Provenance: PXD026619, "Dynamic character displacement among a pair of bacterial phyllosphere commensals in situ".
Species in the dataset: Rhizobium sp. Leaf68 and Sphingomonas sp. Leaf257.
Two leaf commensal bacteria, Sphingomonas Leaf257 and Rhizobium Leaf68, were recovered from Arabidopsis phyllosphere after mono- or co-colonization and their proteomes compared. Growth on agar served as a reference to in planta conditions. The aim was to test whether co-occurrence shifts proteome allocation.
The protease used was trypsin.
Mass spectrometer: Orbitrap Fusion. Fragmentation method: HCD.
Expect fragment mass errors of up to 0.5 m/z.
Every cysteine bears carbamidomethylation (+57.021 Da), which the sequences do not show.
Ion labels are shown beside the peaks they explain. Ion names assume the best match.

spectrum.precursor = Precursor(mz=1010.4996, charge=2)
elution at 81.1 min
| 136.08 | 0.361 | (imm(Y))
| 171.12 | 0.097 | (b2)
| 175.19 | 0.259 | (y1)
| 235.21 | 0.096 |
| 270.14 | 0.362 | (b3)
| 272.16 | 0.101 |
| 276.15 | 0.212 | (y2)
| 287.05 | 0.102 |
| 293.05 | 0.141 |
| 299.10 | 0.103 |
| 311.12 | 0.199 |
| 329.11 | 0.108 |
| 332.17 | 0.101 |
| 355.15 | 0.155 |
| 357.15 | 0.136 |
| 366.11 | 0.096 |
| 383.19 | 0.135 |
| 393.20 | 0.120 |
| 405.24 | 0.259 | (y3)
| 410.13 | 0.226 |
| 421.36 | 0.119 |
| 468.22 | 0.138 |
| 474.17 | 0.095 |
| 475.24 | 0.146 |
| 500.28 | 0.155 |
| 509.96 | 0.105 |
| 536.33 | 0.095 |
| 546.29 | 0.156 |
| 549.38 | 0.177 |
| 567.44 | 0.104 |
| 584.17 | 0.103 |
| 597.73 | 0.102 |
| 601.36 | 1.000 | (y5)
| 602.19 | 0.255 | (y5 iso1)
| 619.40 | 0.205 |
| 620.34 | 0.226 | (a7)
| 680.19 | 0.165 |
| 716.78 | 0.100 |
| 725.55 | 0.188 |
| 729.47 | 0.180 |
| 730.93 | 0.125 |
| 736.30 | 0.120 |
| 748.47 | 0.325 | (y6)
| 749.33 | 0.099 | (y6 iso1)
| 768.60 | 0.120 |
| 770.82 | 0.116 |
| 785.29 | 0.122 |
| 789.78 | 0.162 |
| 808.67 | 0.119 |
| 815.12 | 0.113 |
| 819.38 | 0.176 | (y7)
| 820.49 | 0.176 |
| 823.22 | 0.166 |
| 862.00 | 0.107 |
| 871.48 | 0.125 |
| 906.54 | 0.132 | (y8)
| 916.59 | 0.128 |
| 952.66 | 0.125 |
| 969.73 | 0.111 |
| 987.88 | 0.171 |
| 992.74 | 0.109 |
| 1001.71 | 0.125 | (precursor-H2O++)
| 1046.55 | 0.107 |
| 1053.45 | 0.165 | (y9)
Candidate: VAVYSAGATFM(+15.99)SAFPVETR (confident)
Modifications: oxidation on M11
Chemical formula: C91H138N22O28S
Mass error: +3.7 ppm
Matched intensity: 39%
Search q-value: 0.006
Neutral mass: 2018.985 Da